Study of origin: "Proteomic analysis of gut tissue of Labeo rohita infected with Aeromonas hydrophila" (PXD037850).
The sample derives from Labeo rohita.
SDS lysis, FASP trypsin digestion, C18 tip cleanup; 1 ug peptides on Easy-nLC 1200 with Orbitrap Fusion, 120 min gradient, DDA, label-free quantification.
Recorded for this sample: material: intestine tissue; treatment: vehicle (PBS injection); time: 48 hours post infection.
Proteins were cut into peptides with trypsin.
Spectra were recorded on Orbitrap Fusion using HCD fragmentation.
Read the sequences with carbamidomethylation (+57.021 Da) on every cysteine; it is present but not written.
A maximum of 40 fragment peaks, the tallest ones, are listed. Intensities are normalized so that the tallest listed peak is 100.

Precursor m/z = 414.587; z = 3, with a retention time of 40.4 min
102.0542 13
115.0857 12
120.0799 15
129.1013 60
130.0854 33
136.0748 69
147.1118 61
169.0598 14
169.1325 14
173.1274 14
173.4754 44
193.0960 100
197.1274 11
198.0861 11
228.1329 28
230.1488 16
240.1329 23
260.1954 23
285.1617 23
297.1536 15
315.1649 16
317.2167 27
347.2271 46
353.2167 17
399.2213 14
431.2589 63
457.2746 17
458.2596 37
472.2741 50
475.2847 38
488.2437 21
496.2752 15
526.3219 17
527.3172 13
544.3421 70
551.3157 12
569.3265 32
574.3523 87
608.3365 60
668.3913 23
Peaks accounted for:
147.1118  y1 +K
260.1954  y2 +L
347.2271  y3 +S
475.2847  y4 +Q
574.3523  y5 +V
230.1488  b2 +TK
472.2741  b4 +LE
569.3265  b5 +P
668.3913  b6 +V
129.1013  y1-H2O
130.0854  y1-NH3
457.2746  y4-H2O
458.2596  y4-NH3
551.3157  b5-H2O
297.1536  int. VQS-H2O
315.1649  int. VQS
102.0542  imm. E
Leading candidate: TKLEPVVQSLK - 0.99
Modified residues: none; Elemental formula: C56H100N14O17; Share of listed intensity explained: 46%; Bonds covered: 8 of 10